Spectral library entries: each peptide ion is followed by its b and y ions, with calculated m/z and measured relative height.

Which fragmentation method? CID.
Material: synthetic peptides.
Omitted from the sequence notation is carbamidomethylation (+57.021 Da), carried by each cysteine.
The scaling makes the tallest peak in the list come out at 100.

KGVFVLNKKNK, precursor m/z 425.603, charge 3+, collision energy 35
573.853 ... 100.0 <y10²⁺>
564.848 ... 42.3 <b10²⁺>
495.808 ... 5.8 <y8²⁺>
507.827 ... 5.8 <b9²⁺>
531.329 ... 5.8 <b5>
545.343 ... 5.8 <y9²⁺>
379.732 ... 3.8 <b7²⁺>
389.251 ... 3.8 <y3>
631.389 ... 3.8 <y5>
261.156 ... 1.9 <y2>
316.198 ... 1.9 <y5²⁺>

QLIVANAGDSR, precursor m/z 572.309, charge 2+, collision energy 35
690.317 ... 100.0 <y7>
789.385 ... 66.7 <y8>
902.469 ... 62.5 <y9>
619.279 ... 54.2 <y6>
508.280 ... 37.5 <y10²⁺>
434.199 ... 29.2 <y4>
355.234 ... 25.0 <b3>
505.237 ... 25.0 <y5>
262.151 ... 20.8 <y2>
242.150 ... 16.7 <b2>
451.738 ... 12.5 <y9²⁺>
454.302 ... 12.5 <b4>
882.468 ... 12.5 <b9>
395.196 ... 8.3 <y8²⁺>
525.340 ... 8.3 <b5>
175.119 ... 4.2 <y1>
310.143 ... 4.2 <y6²⁺>
377.178 ... 4.2 <y3>
710.420 ... 4.2 <b7>
969.500 ... 4.2 <b10>

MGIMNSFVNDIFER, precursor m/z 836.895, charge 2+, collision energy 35
793.384 ... 100.0 <y6>
892.452 ... 78.0 <y7>
1039.521 ... 76.0 <y8>
1240.596 ... 72.0 <y10>
1126.553 ... 61.0 <y9>
451.230 ... 42.0 <y3>
679.341 ... 29.0 <y5>
1371.636 ... 24.0 <y11>
564.314 ... 23.0 <y4>
686.322 ... 21.0 <y11²⁺>
1222.559 ... 18.0 <b11>
1109.475 ... 14.0 <b10>
302.153 ... 13.0 <b3>
880.406 ... 11.0 <b8>
634.269 ... 10.0 <b6>
742.864 ... 10.0 <y12²⁺>
433.194 ... 9.0 <b4>
547.237 ... 9.0 <b5>
781.337 ... 9.0 <b7>
304.162 ... 6.0 <y2>
771.375 ... 6.0 <y13²⁺>
1498.671 ... 6.0 <b13>
563.780 ... 5.0 <y9²⁺>
994.448 ... 4.0 <b9>
1369.628 ... 4.0 <b12>
620.801 ... 3.0 <y10²⁺>
446.730 ... 2.0 <y7²⁺>
1541.742 ... 1.0 <y13>

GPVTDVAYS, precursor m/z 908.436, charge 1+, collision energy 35
803.393 ... 100.0 <b8>
640.330 ... 44.0 <b7>
569.293 ... 19.0 <b6>
470.225 ... 8.0 <b5>
655.293 ... 4.0 <y6>
355.198 ... 3.0 <b4>

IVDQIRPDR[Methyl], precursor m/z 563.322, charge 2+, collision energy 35
399.733 ... 100.0 <y6²⁺>
937.510 ... 70.0 <b8>
189.135 ... 31.0 <y1>
401.214 ... 25.0 <y3>
457.246 ... 21.0 <y7²⁺>
506.780 ... 19.0 <y8²⁺>
725.430 ... 19.0 <b6>
456.245 ... 13.0 <b4>
213.160 ... 6.0 <b2>
557.315 ... 5.0 <y4>
913.485 ... 5.0 <y7>
335.703 ... 4.0 <y5²⁺>
469.259 ... 4.0 <b8²⁺>
304.162 ... 3.0 <y2>
328.187 ... 3.0 <b3>
411.745 ... 3.0 <b7²⁺>
822.483 ... 3.0 <b7>
363.219 ... 1.0 <b6²⁺>
670.399 ... 1.0 <y5>

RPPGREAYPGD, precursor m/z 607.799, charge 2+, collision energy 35
529.749 ... 100.0 <y10²⁺>
512.770 ... 33.8 <b9²⁺>
564.336 ... 27.3 <b5>
961.437 ... 27.3 <y9>
464.243 ... 26.0 <b8²⁺>
541.281 ... 26.0 <b10²⁺>
1058.490 ... 19.5 <y10>
288.119 ... 14.3 <y3>
864.385 ... 13.0 <y8>
382.712 ... 10.4 <b7²⁺>
254.161 ... 9.1 <b2>
451.182 ... 7.8 <y4>
481.222 ... 7.8 <y9²⁺>
764.416 ... 7.8 <b7>
282.672 ... 5.2 <b5²⁺>
347.193 ... 3.9 <b6²⁺>

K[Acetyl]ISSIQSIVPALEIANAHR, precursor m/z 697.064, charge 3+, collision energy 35
903.497 ... 100.0 <y17²⁺>
759.923 ... 14.0 <y14²⁺>
1091.596 ... 13.0 <y10>
546.301 ... 11.0 <y10²⁺>
859.981 ... 10.0 <y16²⁺>
284.197 ... 7.0 <b2>
816.465 ... 6.0 <y15²⁺>
595.836 ... 5.0 <y11²⁺>
371.229 ... 4.0 <b3>
1190.664 ... 4.0 <y11>
652.378 ... 3.0 <y12²⁺>
810.422 ... 3.0 <y7>
998.588 ... 3.0 <b9>
497.258 ... 2.0 <y4>
568.295 ... 2.0 <y5>
571.345 ... 2.0 <b5>
681.379 ... 2.0 <y6>
960.039 ... 2.0 <y18²⁺>
640.385 ... 1.0 <b12²⁺>
761.448 ... 1.0 <b14²⁺>
899.520 ... 1.0 <b8>
923.506 ... 1.0 <y8>
958.036 ... 1.0 <b18²⁺>

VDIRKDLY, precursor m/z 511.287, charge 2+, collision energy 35
404.240 ... 100.0 <y6²⁺>
420.751 ... 13.0 <b7²⁺>
727.410 ... 6.0 <b6>
461.753 ... 4.0 <y7²⁺>
182.081 ... 2.0 <y1>
295.165 ... 2.0 <y2>
364.208 ... 2.0 <b6²⁺>
484.288 ... 2.0 <b4>
612.383 ... 2.0 <b5>
807.472 ... 2.0 <y6>
840.494 ... 2.0 <b7>
215.103 ... 1.0 <b2>
694.388 ... 1.0 <y5>